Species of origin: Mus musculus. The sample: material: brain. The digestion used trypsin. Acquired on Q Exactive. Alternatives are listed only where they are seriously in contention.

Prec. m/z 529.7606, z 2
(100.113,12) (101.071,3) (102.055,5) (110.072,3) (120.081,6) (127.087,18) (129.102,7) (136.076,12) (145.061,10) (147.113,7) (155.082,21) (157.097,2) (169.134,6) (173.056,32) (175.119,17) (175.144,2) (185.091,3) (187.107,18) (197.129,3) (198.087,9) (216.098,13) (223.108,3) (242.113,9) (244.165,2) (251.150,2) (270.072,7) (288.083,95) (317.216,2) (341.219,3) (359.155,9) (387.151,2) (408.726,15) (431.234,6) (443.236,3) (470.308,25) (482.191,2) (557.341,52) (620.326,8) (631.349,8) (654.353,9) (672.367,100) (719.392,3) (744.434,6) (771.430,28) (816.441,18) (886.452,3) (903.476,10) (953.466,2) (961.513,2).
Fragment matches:
m/z 175.119: y1 +R
m/z 470.308: y4 +PVV
m/z 557.341: y5 +S
m/z 672.367: y6 +D
m/z 771.430: y7 +V
m/z 173.056: b2 +DG
m/z 288.083: b3 +D
m/z 387.151: b4 +V
m/z 654.353: y6-H2O
m/z 270.072: b3-H2O
m/z 145.061: a2
m/z 359.155: a4
m/z 157.097: internal-SP-CO
m/z 169.134: internal-PV-CO
m/z 185.091: internal-SP
m/z 197.129: internal-PV
Best match: DGDVDSPVVR
Assignment confidence: very strong
Modifications: none; Molecular formula: C43H71N13O18; Theoretical neutral mass: 1057.5040 Da; Mass error: +2.5 ppm; Intensity explained: 62%; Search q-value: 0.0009; Order not shown by the fragments: D1-G2, P7-V9